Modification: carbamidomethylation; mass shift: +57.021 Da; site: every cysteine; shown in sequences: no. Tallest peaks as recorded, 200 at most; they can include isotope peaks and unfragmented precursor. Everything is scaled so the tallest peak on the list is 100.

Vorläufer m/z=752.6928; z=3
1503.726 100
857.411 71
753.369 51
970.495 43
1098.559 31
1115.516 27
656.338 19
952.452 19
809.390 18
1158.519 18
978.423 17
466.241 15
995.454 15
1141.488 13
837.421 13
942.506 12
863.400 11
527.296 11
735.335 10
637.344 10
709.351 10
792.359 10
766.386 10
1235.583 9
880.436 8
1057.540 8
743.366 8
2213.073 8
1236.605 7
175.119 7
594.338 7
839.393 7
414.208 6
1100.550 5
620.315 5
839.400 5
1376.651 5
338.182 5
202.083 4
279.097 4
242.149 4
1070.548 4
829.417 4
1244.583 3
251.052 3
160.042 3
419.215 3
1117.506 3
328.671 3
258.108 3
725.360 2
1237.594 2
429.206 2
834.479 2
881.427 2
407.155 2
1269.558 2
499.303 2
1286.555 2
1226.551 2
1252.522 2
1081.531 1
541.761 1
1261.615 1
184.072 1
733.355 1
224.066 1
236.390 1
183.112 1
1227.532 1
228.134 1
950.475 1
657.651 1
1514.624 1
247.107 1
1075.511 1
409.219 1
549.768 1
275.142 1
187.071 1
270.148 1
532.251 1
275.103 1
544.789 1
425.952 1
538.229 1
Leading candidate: RQEIESNLQYDAGDK[Carbamyl]GAYR
Estimated confidence: 90%
Formula: C94H146N30O35
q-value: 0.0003
Observed mass: 2255.057 Da
Fragment assignments:
* 857.411 = b_7+
* 970.495 = b_8+
* 1098.559 = b_9+
* 656.338 = b_5+
* 809.390 = y_7+
* 1158.519 = y_10+
* 978.423 = y_9-NH3+
* 466.241 = y_4+
* 995.454 = y_9+
* 1141.488 = y_10-NH3+
* 942.506 = a_8+
* 863.400 = y_8-NH3+
* 527.296 = b_4+
* 735.335 = y_6-NH3+
* 637.344 = y_5+
* 792.359 = y_7-NH3+
* 880.436 = y_8+
* 743.366 = b_6+
* 175.119 = y_1+
* 414.208 = b_3+
* 620.315 = y_5-NH3+
* 839.400 = b_7-H2O+
* 1376.651 = b_11+
* 338.182 = y_2+
* 202.083 = internal-SN
* 279.097 = internal-YD
* 242.149 = internal-LQ
* 829.417 = a_7+
* 1244.583 = b_10-NH3+
* 328.671 = b_5++
* 258.108 = internal-QE
* 725.360 = b_6-H2O+
* 429.206 = b_7++
* 407.155 = internal-QYD
* 1269.558 = y_11-NH3+
* 499.303 = a_4+
* 1081.531 = b_9-NH3+
* 1261.615 = b_10+
* 184.072 = internal-SN-H2O
* 228.134 = internal-NL
* 409.219 = y_3+
* 187.071 = internal-DA

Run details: The sample analysed here came from Enterobacter cloacae. Conditions of this sample: strain: ATCC 23355; material: cell lysate; extract: streptavidin enrichment of click-labelled proteins. Proteolytic enzyme: trypsin. The spectra were recorded on Q Exactive Plus. These are deconvoluted peaks, so an ion of higher charge, the precursor included, can appear at its 1+ m/z.